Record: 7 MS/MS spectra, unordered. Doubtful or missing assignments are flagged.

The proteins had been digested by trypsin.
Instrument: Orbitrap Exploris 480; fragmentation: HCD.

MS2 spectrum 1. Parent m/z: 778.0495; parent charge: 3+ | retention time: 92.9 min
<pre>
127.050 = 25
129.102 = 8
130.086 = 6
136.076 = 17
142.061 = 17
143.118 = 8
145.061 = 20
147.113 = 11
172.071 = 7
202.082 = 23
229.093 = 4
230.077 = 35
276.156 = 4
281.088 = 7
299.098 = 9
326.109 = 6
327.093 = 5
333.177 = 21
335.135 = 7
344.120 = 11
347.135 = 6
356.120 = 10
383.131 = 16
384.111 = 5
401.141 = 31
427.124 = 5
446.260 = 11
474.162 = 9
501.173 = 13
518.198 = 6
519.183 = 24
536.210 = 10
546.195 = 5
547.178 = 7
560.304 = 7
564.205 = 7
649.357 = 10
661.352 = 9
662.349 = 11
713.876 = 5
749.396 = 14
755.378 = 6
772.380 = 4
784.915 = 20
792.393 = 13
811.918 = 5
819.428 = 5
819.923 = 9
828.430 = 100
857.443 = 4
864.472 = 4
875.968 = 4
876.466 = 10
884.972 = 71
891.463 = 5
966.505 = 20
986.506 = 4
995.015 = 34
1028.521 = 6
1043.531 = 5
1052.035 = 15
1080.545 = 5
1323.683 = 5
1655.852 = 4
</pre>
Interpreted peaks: 147.113 [y1 +K], 276.156 [y2 +E], 333.177 [y3 +G], 446.260 [y4 +L], 560.304 [y5 +N], 661.352 [y6 +T], 792.393 [y7 +M], 891.463 [y8 +V], 1028.521 [y9 +H], 649.357 [y11 2+ +LR], 713.876 [y12 2+ +E], 749.396 [y13 2+ +A], 784.915 [y14 2+ +A], 1655.852 [y15 +S], 828.430 [y15 2+], 884.972 [y16 2+ +I], 966.505 [y17 2+ +Y], 995.015 [y18 2+ +G], 1052.035 [y19 2+ +N], 1080.545 [y20 2+ +G], 230.077 [b2 +[Carbamidomethyl]-DG], 344.120 [b3 +N], 401.141 [b4 +G], 564.205 [b5 +Y], 129.102 [y1-H2O], 130.086 [y1-NH3], 819.428 [y15-H2O 2+], 819.923 [y15-NH3 2+], 875.968 [y16-H2O 2+], 876.466 [y16-NH3 2+], 986.506 [y18-NH3 2+], 1043.531 [y19-NH3 2+], 326.109 [b3-H2O], 327.093 [b3-NH3], 383.131 [b4-H2O], 384.111 [b4-NH3], 546.195 [b5-H2O], 547.178 [b5-NH3], 145.061 [a1], 202.082 [a2], 536.210 [a5], 772.380 [prec-NH3 3+], 172.071 [internal-GN], 229.093 [internal-GNG], 335.135 [internal-NGY], 136.076 [Y immonium]
Sequence: [Carbamidomethyl]-DGNGYISAAELRHVMTNLGEK [more likely than not] or D[Carbamidomethyl]GNGYISAAELRHVMTNLGEK [less likely]
Same sequence; the site is what is uncertain.
Observed mass: 2331.127 Da

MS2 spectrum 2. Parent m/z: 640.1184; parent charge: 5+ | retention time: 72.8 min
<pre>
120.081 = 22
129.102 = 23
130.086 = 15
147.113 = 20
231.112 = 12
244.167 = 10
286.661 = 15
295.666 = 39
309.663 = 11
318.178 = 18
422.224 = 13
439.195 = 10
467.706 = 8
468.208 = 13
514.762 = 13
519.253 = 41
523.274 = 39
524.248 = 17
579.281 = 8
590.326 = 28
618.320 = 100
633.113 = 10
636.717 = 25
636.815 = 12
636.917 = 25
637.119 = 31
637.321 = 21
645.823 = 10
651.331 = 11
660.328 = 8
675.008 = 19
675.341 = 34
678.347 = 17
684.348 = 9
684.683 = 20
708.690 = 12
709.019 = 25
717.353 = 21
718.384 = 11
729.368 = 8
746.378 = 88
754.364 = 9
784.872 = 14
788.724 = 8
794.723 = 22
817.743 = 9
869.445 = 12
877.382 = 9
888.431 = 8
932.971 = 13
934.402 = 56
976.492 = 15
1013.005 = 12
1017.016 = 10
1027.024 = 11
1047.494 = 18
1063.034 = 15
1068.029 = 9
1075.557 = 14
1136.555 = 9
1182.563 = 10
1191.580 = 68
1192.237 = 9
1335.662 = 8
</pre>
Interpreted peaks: 147.113 [y1 +K], 422.224 [y4 +SST], 523.274 [y5 +T], 660.328 [y6 +H], 717.353 [y7 +G], 877.382 [y8 +C[Carbamidomethyl]], 439.195 [y8 2+], 934.402 [y9 +G], 467.706 [y9 2+], 1047.494 [y10 +L], 524.248 [y10 2+], 932.971 [y17 2+], 976.492 [y18 2+ +S], 651.331 [y18 3+], 675.008 [y19 3+ +A], 708.690 [y20 3+ +T], 817.743 [y23 3+ +PT[Dehydrated]F], 519.253 [b5], 618.320 [b6 +V], 309.663 [b6 2+], 746.378 [b7 +Q], 684.348 [b19 3+], 1075.557 [b20 2+ +V], 129.102 [y1-H2O], 130.086 [y1-NH3], 579.281 [b11-NH3 2+], 1017.016 [b19-H2O 2+], 590.326 [a6], 718.384 [a7], 636.717 [prec-NH3 5+], 231.112 [internal-T[Dehydrated]F], 120.081 [F immonium], 636.917 [prec-NH3 5+ isotope], 637.119 [prec-NH3 5+ 2nd isotope], 637.321 [prec-NH3 5+ 3rd isotope], 675.341 [y19 3+ isotope], 684.683 [b19 3+ isotope], 709.019 [y20 3+ isotope]
Sequence: SSRTSVQPT[Dehydrated]FTASQYRALSVLGC[Carbamidomethyl]GHTSSTK [about even] or SSRTSVQPTFT[Dehydrated]ASQYRALSVLGC[Carbamidomethyl]GHTSSTK [about even]
Same sequence; the site is what is uncertain.
Observed mass: 3195.556 Da

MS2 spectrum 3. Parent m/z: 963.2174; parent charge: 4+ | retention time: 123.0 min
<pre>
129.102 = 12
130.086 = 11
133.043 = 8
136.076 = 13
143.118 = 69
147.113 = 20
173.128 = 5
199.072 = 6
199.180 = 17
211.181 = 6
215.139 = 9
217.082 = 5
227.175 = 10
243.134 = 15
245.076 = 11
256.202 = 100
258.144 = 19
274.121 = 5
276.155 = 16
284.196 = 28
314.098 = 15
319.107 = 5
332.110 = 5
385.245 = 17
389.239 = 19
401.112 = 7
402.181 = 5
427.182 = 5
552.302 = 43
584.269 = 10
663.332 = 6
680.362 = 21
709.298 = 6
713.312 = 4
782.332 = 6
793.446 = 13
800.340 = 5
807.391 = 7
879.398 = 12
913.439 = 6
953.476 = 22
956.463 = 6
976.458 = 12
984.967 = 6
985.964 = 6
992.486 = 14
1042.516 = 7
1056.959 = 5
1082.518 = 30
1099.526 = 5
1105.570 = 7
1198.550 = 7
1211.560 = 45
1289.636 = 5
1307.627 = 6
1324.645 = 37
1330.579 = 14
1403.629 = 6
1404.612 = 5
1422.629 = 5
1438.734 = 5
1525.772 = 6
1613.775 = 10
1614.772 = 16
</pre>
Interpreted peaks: 147.113 [y1 +K], 276.155 [y2 +E], 389.239 [y3 +L], 552.302 [y4 +Y], 680.362 [y5 +Q], 793.446 [y6 +L], 953.476 [y7 +C[Carbamidomethyl]], 1082.518 [y8 +E], 1211.560 [y9 +E], 1324.645 [y10 +L], 284.196 [b2 +[Carbamidomethyl]-LI], 385.245 [b3 +T], 879.398 [b7], 992.486 [b8 +I], 1105.570 [b9 +L], 1613.775 [b14], 807.391 [b14 2+], 984.967 [b18 2+], 129.102 [y1-H2O], 130.086 [y1-NH3], 258.144 [y2-H2O], 663.332 [y5-NH3], 1307.627 [y10-NH3], 976.458 [b18-NH3 2+], 1198.550 [b22-NH3 2+], 143.118 [a1], 256.202 [a2], 199.072 [internal-ES-H2O], 199.180 [internal-IL-CO], 215.139 [internal-IT], 217.082 [internal-ES], 227.175 [internal-IL], 243.134 [internal-LE], 245.076 [internal-DE], 274.121 [internal-C[Carbamidomethyl]L], 314.098 [internal-DES-H2O], 319.107 [internal-TGC[Carbamidomethyl]], 332.110 [internal-DES], 402.181 [internal-C[Carbamidomethyl]LQ], 584.269 [internal-PNSGLD], 133.043 [C(cam) immonium], 136.076 [Y immonium], 1614.772 [b14 isotope]
Sequence: [Carbamidomethyl]-LITGC[Carbamidomethyl]YNILANHADPNSGLDESILEEC[Carbamidomethyl]LQYLEK [about even]
Observed mass: 3848.840 Da

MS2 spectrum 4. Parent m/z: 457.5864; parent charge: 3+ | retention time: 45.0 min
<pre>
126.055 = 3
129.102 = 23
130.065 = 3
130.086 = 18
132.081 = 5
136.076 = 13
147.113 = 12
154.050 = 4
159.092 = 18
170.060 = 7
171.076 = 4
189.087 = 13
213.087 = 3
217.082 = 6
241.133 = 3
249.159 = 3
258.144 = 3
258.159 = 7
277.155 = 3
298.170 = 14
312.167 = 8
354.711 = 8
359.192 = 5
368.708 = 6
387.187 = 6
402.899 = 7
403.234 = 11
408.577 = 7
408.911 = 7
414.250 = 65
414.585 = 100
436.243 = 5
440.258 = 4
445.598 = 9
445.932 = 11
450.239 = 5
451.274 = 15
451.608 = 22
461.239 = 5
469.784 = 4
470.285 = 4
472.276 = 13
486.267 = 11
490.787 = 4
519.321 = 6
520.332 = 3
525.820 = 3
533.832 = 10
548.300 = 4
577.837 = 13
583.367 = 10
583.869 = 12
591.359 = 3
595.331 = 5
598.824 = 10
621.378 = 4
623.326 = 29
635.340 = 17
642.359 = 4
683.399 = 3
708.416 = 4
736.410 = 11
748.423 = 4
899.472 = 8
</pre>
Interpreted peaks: 147.113 [y1 +K], 359.192 [y3 +T[Dehydrated]E], 472.276 [y4 +L], 635.340 [y5 +Y], 748.423 [y6 +L], 577.837 [y9 2+ +LRH], 642.359 [y10 2+ +E], 217.082 [b2 +SE], 486.267 [b4 +LR], 623.326 [b5 +H], 312.167 [b5 2+], 736.410 [b6 +L], 368.708 [b6 2+], 899.472 [b7 +Y], 450.239 [b7 2+], 548.300 [b9 2+ +LT[Dehydrated]], 129.102 [y1-H2O], 130.086 [y1-NH3], 258.144 [y2-H2O], 189.087 [a2], 595.331 [a5], 708.416 [a6], 520.332 [internal-LRHL], 136.076 [Y immonium]
Sequence: SELRHLYLT[Dehydrated]EK [highly likely] or SELRHLYLTE[Dehydrated]K [less likely]
Same sequence; the site is what is uncertain.
Observed mass: 1369.737 Da
Order not fixed by the main ion series: L3-R4

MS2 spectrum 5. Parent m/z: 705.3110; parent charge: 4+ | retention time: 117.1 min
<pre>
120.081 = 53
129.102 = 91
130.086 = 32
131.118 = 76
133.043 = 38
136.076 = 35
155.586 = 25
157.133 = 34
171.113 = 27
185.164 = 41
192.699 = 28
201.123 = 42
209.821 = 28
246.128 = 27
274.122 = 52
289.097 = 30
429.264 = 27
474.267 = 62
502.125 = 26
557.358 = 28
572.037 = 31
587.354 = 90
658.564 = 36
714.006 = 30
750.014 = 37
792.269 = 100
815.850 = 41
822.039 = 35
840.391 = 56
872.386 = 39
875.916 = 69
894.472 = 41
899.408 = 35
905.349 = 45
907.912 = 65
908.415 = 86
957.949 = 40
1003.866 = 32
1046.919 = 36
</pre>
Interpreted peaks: 474.267 [y4], 587.354 [y5 +L], 815.850 [y14 2+], 872.386 [y15 2+ +L], 907.912 [y16 2+ +A], 274.122 [b2 +IC[Carbamidomethyl]], 792.269 [b6], 905.349 [b7 +L], 129.102 [y1-H2O], 130.086 [y1-NH3], 840.391 [y15-CH4SO 2+], 875.916 [y16-CH4SO 2+], 246.128 [a2], 133.043 [C(cam) immonium], 908.415 [y16 2+ isotope]
Sequence: IC[Carbamidomethyl]QDC[Carbamidomethyl]DLVALLEDDSGM[Oxidation]ELLVNNK, carrying a calcium ion in place of two protons (+37.947 Da) at an undetermined site [about even]
Observed mass: 2817.215 Da

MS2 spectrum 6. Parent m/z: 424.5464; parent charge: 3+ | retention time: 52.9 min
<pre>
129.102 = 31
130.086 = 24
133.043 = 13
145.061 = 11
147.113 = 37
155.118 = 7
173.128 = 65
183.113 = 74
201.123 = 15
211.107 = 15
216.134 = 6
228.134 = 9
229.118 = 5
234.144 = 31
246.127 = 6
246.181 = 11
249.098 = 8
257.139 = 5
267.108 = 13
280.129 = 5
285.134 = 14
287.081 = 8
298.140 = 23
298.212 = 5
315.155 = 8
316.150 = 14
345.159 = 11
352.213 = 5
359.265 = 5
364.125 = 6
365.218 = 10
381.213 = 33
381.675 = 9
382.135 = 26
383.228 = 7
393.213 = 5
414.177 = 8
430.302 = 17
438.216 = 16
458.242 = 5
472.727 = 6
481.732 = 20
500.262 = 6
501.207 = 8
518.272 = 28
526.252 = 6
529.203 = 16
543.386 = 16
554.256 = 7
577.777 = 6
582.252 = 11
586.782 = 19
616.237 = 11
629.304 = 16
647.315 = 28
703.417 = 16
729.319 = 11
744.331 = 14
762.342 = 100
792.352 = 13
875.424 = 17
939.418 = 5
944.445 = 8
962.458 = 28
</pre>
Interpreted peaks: 147.113 [y1 +K], 234.144 [y2 +S], 381.213 [y3 +F], 518.272 [y4 +H], 647.315 [y5 +E], 762.342 [y6 +D], 381.675 [y6 2+], 875.424 [y7 +L], 438.216 [y7 2+], 962.458 [y8 +S], 481.732 [y8 2+], 586.782 [y10 2+ +Q[Ammonia-loss]V], 211.107 [b2 +VQ[Ammonia-loss]], 129.102 [y1-H2O], 130.086 [y1-NH3], 216.134 [y2-H2O], 500.262 [y4-H2O], 629.304 [y5-H2O], 315.155 [y5-H2O 2+], 744.331 [y6-H2O], 944.445 [y8-H2O], 472.727 [y8-H2O 2+], 577.777 [y10-H2O 2+], 554.256 [b10-H2O 2+], 183.113 [a2], 173.128 [internal-SL-CO], 201.123 [internal-SL], 229.118 [internal-LD], 249.098 [internal-EH-H2O], 257.139 [internal-HF-CO], 267.108 [internal-EH], 280.129 [internal-Q[Ammonia-loss]VS-H2O], 285.134 [internal-HF], 298.140 [internal-Q[Ammonia-loss]VS], 316.150 [internal-SLD], 364.125 [internal-DEH-H2O], 382.135 [internal-DEH], 414.177 [internal-EHF], 501.207 [internal-EHFS], 529.203 [internal-DEHF]
Sequence: VQ[Ammonia-loss]VSLDEHFSK [more likely than not]
Observed mass: 1270.617 Da

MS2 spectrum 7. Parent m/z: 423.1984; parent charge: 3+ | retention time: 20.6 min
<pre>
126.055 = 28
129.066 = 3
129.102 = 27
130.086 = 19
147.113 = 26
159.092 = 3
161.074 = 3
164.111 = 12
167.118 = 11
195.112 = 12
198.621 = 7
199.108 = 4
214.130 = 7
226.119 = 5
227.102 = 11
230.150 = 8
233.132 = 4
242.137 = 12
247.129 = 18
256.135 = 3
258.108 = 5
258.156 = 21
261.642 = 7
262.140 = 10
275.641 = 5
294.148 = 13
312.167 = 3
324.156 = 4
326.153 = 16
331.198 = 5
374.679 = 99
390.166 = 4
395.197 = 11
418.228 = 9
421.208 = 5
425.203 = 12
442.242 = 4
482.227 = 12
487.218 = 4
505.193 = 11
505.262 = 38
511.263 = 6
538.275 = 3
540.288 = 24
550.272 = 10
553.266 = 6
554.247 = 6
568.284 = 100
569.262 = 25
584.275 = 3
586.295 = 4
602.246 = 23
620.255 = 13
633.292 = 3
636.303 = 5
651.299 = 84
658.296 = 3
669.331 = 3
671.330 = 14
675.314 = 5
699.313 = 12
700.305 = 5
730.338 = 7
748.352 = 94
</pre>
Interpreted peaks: 147.113 [y1 +K], 294.148 [y2 +M[Oxidation]], 395.197 [y3 +T], 482.227 [y4 +S], 569.262 [y5 +S], 700.305 [y6 +M], 258.156 [b2 +RT], 442.242 [b4 +PS], 511.263 [b5 +S[Dehydrated]], 256.135 [b5 2+], 568.284 [b6 +G], 129.102 [y1-H2O], 130.086 [y1-NH3], 230.150 [y2-CH4SO], 331.198 [y3-CH4SO], 418.228 [y4-CH4SO], 505.262 [y5-CH4SO], 636.303 [y6-CH4SO], 247.129 [b5-H2O 2+], 550.272 [b6-H2O], 275.641 [b6-H2O 2+], 540.288 [a6]
Sequence: RTPSS[Dehydrated]GMSSTM[Oxidation]K [more likely than not] or RTPS[Dehydrated]SGMSSTM[Oxidation]K [less likely]
Same sequence; the site is what is uncertain.
Observed mass: 1266.573 Da